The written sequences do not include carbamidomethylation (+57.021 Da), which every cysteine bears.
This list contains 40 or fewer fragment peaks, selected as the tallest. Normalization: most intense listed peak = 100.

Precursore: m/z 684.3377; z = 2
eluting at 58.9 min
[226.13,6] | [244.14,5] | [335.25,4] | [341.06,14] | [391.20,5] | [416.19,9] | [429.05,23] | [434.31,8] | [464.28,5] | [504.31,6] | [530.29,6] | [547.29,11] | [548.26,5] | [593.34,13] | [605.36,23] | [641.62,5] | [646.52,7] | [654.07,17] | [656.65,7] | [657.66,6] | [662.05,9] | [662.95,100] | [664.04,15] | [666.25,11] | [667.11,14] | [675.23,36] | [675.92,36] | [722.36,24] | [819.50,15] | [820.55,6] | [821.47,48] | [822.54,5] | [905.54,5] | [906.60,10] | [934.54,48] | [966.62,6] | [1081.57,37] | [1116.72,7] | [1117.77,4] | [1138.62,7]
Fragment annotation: y(3) 335.25, b(3)-H2O 416.19, b(3) 434.31, y(4) 464.28, b(4)-NH3 530.29, b(4) 547.29, b(4) isotope 548.26, y(5) 593.34, y(10)++ 605.36, b(5) 646.52, parent-H2O++ 675.23, y(6) 722.36, y(7) 821.47, y(7) isotope 822.54, y(8) 934.54, y(9) 1081.57
Best hit: (+43.01)-DKFIVEEESTK, 0.80
Neutral mass: 1366.661 Da

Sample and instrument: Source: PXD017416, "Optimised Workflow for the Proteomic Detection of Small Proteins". The biological material was derived from Bacillus subtilis subsp. subtilis str. 168. The sample: strain: 168 trp+; material: cells; extract: Lys-C digest; method: LTQ Orbitrap Elite, CID. Fragmentation mode: CID. Fragment tolerance: 0.5 m/z.